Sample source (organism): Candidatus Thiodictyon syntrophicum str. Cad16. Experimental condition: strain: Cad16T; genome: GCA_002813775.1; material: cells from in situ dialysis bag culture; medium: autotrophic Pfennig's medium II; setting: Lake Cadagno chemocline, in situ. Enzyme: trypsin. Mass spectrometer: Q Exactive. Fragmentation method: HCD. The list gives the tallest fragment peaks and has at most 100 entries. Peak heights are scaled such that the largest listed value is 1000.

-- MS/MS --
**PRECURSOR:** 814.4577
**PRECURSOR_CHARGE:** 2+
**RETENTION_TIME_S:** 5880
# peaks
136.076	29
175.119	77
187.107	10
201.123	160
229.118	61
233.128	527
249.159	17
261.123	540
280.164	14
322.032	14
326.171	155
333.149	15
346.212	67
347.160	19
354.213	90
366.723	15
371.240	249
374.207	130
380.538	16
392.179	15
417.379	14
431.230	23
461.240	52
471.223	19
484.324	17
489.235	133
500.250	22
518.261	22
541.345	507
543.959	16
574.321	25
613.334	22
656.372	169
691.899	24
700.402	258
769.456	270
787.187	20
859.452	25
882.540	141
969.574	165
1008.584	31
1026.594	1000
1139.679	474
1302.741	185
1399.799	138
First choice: DLPYIGSLLDGLPVR
Confidence: 99%
Molecular formula: C75H122N18O22; Theoretical neutral mass: 1626.8981 Da; Precursor mass error: +1.7 ppm; Intensity explained: 94%; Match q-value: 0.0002; Protein: AAA family ATPase (THSYN_11765, A0A2K8U7N7); Organism: Candidatus Thiodictyon; Residues the ladder does not order: D1-L2, P13-V14
Labelled peaks:
136.076 → imm. Y
175.119 → y1+
201.123 → a2+
229.118 → b2+
233.128 → internal-PY-CO
261.123 → internal-PY
326.171 → b3+
354.213 → y3-NH3+
371.240 → y3+
374.207 → internal-LPY
431.230 → internal-PYIG
461.240 → a4+
471.223 → b4-H2O+
484.324 → y4+
489.235 → b4+
518.261 → internal-PYIGS
541.345 → y5+
656.372 → y6+
700.402 → y13++
769.456 → y7+
859.452 → b8+
882.540 → y8+
969.574 → y9+
1008.584 → y10-H2O+
1026.594 → y10+
1139.679 → y11+
1302.741 → y12+
1399.799 → y13+